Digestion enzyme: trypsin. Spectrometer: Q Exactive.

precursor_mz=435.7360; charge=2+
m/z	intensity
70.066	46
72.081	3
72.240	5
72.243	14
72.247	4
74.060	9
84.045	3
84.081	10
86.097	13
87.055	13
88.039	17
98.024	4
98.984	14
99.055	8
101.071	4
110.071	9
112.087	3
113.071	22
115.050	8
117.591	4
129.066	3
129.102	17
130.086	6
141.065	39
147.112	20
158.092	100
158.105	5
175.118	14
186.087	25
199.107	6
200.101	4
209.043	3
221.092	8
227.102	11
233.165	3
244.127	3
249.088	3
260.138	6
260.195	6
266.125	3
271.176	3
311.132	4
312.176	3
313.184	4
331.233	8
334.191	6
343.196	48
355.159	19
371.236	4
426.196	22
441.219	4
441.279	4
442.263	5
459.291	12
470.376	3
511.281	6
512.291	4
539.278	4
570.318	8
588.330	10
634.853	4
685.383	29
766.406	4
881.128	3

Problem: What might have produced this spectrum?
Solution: NAPEQALK
Probability: 0.99

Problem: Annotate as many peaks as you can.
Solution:
y1 +K: 147.112
y2 +L: 260.195
y3 +A: 331.233
y4 +Q: 459.291
y5 +E: 588.330
y6 +P: 685.383
y6^2: 343.196
b2 +NA: 186.087
y1-18: 129.102
y1-17: 130.086
y4-18: 441.279
y4-17: 442.263
y5-18: 570.318
y6-18^2: 334.191
a1: 87.055
a2: 158.092
int. PE-28: 199.107
int. QA: 200.101
int. PE: 227.102
int. QAL: 313.184
int. PEQ: 355.159
int. APEQ: 426.196
int. PEQAL: 539.278
Imm-P: 70.066
Imm-E-18: 84.045
Imm-K-17: 84.081
Imm-L/I: 86.097
Imm-Q: 101.071

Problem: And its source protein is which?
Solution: Uncharacterized protein (NITMOv2_1184, A0A0K2G9I3), residues 33 to 40.